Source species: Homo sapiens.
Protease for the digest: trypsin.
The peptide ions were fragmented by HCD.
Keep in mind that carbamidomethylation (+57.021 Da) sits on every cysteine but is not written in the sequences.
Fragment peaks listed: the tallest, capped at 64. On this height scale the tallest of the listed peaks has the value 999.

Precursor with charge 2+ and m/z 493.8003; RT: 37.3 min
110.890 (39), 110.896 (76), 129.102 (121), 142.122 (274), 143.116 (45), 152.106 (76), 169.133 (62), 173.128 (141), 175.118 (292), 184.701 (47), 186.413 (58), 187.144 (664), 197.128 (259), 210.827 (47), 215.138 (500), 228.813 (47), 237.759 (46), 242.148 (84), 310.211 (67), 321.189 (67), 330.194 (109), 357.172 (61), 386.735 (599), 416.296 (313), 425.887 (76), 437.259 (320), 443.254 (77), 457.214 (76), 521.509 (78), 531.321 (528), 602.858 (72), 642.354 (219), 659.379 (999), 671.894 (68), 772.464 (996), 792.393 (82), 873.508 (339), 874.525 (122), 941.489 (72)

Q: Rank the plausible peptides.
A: ITLQDLKR, secure

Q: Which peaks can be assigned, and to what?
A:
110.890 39 none
110.896 76 none
129.102 121 none
142.122 274 none
143.116 45 none
152.106 76 none
169.133 62 none
173.128 141 none
175.118 292 y1
184.701 47 none
186.413 58 none
187.144 664 a2
197.128 259 b2-H2O
210.827 47 none
215.138 500 b2
228.813 47 none
237.759 46 none
242.148 84 internal-LQ
310.211 67 b3-H2O
321.189 67 y5-H2O^2
330.194 109 y5^2
357.172 61 internal-LQD
386.735 599 y6^2
416.296 313 y3
425.887 76 none
437.259 320 y7^2
443.254 77 none
457.214 76 none
521.509 78 none
531.321 528 y4
602.858 72 none
642.354 219 y5-NH3
659.379 999 y5
671.894 68 none
772.464 996 y6
792.393 82 none
873.508 339 y7
874.525 122 none
941.489 72 none

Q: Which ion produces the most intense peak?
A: Ion y5 is the peak at m/z 659.379: the last 5 residues (QDLKR), charge 1+.